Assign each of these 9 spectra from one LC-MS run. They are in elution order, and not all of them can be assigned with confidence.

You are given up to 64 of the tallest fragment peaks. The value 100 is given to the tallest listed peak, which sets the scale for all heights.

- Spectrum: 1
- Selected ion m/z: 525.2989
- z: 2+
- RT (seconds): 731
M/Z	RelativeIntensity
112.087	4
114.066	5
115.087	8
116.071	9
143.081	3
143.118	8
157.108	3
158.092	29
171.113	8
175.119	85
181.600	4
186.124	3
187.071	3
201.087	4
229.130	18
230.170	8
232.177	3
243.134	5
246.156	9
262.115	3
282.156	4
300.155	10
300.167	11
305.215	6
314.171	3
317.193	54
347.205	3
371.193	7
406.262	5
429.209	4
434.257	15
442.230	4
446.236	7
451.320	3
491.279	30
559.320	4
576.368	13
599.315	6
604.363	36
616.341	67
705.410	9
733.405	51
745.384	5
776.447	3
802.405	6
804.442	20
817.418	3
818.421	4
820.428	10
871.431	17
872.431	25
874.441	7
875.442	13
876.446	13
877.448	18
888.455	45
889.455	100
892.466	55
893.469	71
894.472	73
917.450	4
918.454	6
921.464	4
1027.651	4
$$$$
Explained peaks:
* 175.12 = y1 +R
* 246.16 = y2 +A
* 317.19 = y3 +A
* 446.24 = y4 +E
* 559.32 = y5 +L
* 616.34 = y6 +G
* 434.26 = b1 +[TMTpro]-E
* 491.28 = b2 +G
* 604.36 = b3 +L
* 733.41 = b4 +E
* 804.44 = b5 +A
* 157.11 = y1-H2O
* 158.09 = y1-NH3
* 229.13 = y2-NH3
* 300.17 = y3-NH3
* 429.21 = y4-NH3
* 599.32 = y6-NH3
* 406.26 = a1
* 576.37 = a3
* 705.41 = a4
* 776.45 = a5
* 115.09 = internal AA-CO
* 143.08 = internal AA
* 143.12 = internal GL-CO
* 171.11 = internal GL
* 201.09 = internal EA
* 243.13 = internal LE
* 300.16 = internal GLE
* 314.17 = internal LEA
* 371.19 = internal GLEA
* 112.09 = immonium R-NH3
* 305.22 = cleaved tag
First choice: [TMTpro]-EGLEAAR (fairly confident)
Backbone bonds with an ion: 6 of 6
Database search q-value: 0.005
Order not shown by the fragments: none

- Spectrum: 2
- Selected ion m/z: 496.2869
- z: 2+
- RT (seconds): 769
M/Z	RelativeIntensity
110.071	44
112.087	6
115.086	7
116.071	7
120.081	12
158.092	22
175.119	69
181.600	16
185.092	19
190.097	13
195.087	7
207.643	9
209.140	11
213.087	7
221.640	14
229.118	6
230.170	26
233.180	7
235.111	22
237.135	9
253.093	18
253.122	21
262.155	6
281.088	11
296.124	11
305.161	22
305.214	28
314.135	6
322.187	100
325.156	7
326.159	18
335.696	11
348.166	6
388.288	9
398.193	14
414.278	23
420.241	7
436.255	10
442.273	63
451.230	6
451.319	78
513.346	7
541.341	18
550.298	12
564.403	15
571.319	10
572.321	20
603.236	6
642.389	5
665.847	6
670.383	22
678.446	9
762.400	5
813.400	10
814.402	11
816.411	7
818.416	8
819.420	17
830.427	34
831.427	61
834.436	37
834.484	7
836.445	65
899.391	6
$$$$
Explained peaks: -
First choice: none found

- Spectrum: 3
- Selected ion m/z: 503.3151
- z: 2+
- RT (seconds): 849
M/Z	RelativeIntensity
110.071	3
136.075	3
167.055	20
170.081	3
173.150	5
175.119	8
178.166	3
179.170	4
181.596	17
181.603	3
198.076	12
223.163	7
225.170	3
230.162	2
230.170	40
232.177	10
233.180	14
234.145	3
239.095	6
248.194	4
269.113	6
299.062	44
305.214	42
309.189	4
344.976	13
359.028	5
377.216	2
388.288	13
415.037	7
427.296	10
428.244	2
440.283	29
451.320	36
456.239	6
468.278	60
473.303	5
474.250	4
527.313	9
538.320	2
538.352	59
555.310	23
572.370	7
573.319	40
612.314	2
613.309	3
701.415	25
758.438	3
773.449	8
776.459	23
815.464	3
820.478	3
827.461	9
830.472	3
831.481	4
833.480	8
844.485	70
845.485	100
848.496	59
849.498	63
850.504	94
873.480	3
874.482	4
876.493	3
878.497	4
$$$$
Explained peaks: -
First choice: unknown

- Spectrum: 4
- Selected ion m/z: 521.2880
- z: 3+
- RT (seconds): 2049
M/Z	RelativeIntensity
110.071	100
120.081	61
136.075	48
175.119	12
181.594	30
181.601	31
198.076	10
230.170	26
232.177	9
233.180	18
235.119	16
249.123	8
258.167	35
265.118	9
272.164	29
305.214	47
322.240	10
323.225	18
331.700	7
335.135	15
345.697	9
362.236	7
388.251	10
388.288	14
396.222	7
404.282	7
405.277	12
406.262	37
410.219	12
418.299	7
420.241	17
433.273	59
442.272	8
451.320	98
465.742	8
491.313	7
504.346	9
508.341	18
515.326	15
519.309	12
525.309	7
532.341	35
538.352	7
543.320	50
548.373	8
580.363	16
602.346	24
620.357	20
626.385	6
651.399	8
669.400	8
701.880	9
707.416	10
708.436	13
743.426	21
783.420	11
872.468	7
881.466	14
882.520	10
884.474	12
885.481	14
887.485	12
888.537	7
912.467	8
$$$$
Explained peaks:
* 451.32 = y1 +K[TMTpro]
* 580.36 = y2 +E
* 743.43 = y3 +Y
* 872.47 = y4 +E
* 406.26 = b1 +[TMTpro]-T
* 543.32 = b2 +H
* 272.16 = b2++
* 345.70 = b3++ +F
* 410.22 = b4++ +E
* 525.31 = b2-H2O
* 515.33 = a2
* 110.07 = immonium H
* 120.08 = immonium F
* 136.08 = immonium Y
* 305.21 = cleaved tag
First choice: [TMTpro]-THFEYEK[TMTpro] (fairly confident)
Backbone bonds with an ion: 6 of 6
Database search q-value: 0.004
Order not shown by the fragments: none

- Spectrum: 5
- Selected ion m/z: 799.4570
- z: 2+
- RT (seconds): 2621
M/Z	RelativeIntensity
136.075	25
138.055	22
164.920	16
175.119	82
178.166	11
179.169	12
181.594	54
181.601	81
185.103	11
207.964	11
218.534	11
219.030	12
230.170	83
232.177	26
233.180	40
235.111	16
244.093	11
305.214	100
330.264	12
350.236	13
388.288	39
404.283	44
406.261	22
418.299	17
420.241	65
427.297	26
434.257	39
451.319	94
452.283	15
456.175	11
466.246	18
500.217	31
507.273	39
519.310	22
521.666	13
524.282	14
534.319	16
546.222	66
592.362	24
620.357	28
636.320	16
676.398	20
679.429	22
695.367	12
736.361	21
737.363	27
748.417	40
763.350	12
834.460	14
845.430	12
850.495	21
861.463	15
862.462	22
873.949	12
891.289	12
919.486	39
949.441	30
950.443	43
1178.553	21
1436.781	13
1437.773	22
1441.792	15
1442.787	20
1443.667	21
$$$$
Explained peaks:
* 679.43 = y3 +K[TMTpro]LD
* 850.50 = y5 +NG
* 420.24 = b1 +[TMTpro]-D
* 507.27 = b2 +S
* 620.36 = b3 +L
* 748.42 = b4 +Q
* 862.46 = b5 +N
* 919.49 = b6 +G
* 676.40 = b7++ +K[TMTpro]
* 845.43 = b5-NH3
* 592.36 = a3
* 834.46 = a5
* 305.21 = cleaved tag
First choice: [TMTpro]-DSLQNGK[TMTpro]LD (fairly confident)
Backbone bonds with an ion: 7 of 8
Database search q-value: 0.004
Order not shown by the fragments: L8-D9

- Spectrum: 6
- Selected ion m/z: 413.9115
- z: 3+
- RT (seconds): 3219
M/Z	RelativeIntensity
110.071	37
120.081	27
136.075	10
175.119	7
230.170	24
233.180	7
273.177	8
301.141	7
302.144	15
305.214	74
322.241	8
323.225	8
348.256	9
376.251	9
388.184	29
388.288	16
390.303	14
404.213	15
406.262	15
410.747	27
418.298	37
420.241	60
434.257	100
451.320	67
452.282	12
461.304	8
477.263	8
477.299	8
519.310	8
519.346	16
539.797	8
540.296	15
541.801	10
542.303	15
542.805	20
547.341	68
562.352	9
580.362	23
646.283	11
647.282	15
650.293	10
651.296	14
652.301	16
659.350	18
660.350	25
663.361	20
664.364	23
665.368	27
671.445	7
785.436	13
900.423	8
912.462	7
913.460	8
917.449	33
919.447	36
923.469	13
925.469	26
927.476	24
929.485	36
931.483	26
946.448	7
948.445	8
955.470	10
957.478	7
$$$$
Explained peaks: -
First choice: unknown

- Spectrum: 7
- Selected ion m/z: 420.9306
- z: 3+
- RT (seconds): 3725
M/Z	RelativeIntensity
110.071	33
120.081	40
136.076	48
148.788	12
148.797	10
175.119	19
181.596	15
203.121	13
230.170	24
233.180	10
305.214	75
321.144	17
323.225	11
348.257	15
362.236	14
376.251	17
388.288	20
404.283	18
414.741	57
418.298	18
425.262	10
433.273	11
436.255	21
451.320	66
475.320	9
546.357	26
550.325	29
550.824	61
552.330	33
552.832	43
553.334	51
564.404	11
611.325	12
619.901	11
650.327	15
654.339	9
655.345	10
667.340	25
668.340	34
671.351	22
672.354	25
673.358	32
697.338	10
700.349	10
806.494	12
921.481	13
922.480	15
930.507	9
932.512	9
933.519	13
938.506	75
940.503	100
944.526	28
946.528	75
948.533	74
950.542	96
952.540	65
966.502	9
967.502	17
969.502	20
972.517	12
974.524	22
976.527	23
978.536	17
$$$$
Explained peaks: -
First choice: no reliable match

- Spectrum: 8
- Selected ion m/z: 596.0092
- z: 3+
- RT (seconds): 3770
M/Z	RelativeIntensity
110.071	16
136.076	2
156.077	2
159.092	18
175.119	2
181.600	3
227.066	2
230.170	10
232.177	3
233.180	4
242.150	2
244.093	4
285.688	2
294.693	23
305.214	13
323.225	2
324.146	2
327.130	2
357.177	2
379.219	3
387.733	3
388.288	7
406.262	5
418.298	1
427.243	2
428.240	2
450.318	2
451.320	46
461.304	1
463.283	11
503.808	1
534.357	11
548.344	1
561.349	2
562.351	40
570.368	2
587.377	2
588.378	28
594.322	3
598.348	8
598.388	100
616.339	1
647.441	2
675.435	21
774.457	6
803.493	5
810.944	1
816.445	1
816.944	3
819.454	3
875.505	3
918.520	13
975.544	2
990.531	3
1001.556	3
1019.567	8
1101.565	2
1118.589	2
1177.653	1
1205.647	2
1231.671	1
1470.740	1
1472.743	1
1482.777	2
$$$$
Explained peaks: -
First choice: no reliable match

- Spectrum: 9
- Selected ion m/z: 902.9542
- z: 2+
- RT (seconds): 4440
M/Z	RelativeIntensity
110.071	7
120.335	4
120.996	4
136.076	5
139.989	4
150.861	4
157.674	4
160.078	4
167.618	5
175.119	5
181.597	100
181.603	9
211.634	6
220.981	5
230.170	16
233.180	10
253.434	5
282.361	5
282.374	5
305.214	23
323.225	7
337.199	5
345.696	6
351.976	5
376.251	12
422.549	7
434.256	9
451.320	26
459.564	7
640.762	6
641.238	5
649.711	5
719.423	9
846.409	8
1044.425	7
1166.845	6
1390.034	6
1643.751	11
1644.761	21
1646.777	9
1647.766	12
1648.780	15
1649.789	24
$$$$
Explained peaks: -
First choice: unknown

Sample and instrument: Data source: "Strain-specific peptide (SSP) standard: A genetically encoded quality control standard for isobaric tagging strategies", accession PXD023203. This one is from Mus musculus. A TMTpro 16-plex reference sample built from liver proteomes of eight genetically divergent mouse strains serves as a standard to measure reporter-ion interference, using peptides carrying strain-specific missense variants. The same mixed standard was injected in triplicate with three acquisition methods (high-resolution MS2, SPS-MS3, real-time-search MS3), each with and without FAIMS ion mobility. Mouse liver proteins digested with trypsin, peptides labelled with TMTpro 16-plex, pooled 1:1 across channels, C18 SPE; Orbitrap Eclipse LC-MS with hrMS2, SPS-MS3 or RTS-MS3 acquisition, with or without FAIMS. Cleavage enzyme: trypsin. The fragmentation method was HCD, and the measurements were made on Orbitrap Eclipse.